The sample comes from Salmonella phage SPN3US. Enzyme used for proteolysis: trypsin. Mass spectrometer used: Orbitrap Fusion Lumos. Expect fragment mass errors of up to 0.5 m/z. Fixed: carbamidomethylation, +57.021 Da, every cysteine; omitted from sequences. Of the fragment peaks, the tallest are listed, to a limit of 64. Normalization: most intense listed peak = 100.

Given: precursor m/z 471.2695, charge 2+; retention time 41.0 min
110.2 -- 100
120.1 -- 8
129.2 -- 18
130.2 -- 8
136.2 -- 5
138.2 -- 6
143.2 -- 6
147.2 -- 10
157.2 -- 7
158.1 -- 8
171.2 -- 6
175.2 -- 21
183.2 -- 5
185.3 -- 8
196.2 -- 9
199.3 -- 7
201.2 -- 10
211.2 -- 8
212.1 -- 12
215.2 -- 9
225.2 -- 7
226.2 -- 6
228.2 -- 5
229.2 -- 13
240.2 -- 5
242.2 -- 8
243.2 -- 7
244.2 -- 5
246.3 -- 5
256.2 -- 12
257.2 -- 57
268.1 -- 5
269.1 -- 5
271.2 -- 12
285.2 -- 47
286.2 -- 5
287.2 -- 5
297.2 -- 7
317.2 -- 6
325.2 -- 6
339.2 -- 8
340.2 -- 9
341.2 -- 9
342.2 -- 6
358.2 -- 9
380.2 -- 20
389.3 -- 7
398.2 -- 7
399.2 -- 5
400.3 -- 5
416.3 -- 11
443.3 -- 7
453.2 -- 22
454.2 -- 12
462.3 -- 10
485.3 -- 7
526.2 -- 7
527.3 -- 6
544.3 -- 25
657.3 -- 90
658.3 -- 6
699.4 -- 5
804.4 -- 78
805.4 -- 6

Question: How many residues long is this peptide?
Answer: Length: 8 residues.

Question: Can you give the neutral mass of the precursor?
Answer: Using (m/z − 1.00728) × 2, the mass is 940.524 Da.

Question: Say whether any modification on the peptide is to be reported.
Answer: No, there is none to report.

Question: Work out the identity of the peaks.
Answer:
ion	m/z
y6	657.3
y7	804.4
a2	257.2
b2	285.2
y5	544.3
y1	175.2
b3-18	380.2
y2-17	229.2
y4	416.3
p-18^2+	462.3
immonium F	120.1
y1-17	158.1
b4	526.2
b3	398.2
y1-18	157.2
y6 M+1	658.3
y7 M+1	805.4
y3	317.2
y2-18	228.2

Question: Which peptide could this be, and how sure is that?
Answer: HFLQVAAR
Confidence in the match: firm, 99%
Close rivals: none found

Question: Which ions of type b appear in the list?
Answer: b2, b3 and b4.